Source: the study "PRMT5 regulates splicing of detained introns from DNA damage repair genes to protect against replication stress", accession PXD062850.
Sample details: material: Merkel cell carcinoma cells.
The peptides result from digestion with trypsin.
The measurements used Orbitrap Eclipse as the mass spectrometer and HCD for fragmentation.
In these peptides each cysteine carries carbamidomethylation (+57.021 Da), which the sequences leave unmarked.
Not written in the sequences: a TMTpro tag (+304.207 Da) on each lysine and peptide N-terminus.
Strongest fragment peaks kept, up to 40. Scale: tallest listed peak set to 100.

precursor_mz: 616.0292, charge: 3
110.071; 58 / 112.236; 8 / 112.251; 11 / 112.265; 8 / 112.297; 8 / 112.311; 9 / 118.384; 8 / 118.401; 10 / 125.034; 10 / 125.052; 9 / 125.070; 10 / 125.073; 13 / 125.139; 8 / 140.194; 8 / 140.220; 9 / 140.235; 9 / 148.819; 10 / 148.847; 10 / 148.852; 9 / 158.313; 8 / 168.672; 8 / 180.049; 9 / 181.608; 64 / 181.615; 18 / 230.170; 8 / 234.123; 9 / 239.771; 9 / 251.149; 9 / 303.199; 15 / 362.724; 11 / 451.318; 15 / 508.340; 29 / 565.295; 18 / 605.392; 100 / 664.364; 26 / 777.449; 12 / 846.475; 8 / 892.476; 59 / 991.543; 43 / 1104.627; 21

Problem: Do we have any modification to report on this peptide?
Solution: Yes, the peptide has deamidation on Q1.

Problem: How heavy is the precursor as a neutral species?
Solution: 1845.066 Da = 3 × (m/z − 1.00728).

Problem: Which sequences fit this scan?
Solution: Q(+0.98)MVIDVLHPGK
Estimated confidence: very likely

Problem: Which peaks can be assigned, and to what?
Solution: y_3 (605.392); b_5 (892.476); immonium H (110.071); b_6 (991.543); y_2 (508.340); b_3 (664.364); b_7 (1104.627); b_2 (565.295); y_1 (451.318); y_3++ (303.199); b_4 (777.449); int(LH) (251.149)

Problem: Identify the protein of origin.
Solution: Small ribosomal subunit protein eS24 (RPS24, P62847), residues 22 to 32.

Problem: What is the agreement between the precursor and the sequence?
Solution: Computed m/z 616.0299, giving -1.2 ppm error.

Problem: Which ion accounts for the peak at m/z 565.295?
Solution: It is b_2 at m/z 565.295: the first 2 residues (QM), charge 1+.

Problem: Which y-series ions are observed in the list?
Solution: y1, y2 and y3.